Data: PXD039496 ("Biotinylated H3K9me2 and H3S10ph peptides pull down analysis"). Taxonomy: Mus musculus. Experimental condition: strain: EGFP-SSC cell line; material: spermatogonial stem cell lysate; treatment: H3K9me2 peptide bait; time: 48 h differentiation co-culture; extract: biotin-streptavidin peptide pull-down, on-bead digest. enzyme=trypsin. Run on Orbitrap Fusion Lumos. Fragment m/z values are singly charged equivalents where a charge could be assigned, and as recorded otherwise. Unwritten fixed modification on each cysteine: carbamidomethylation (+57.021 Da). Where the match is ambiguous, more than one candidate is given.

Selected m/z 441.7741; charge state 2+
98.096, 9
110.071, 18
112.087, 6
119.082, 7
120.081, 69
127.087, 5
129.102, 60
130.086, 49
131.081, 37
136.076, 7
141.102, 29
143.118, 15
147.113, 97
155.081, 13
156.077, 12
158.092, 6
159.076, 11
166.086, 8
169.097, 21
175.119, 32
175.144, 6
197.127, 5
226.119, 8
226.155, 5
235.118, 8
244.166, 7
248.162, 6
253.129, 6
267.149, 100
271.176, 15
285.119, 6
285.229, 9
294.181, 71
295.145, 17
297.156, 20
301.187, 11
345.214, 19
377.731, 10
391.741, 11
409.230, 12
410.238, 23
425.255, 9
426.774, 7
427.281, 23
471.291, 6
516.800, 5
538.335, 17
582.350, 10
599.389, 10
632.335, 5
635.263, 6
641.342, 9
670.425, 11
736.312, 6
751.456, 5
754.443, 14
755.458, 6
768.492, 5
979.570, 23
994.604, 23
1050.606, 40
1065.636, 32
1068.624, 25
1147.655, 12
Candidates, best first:
* KPQALPTK [99%]
Molecular formula: C40H71N11O11; Monoisotopic mass: 881.5335 Da; Mass error: +0.2 ppm; Bond coverage: 6 of 7; From protein: Tripartite motif-containing protein 6 (Trim6, Q8BGE7); Observed mass: 881.534 Da
Annotated peaks: 147.113 = y1 +K, 248.162 = y2 +T, 345.214 = y3 +P, 754.443 = y7, 377.731 = y7 2+, 226.155 = b2 +KP, 425.255 = b4 +QA, 538.335 = b5 +L, 129.102 = y1-H2O, 130.086 = y1-NH3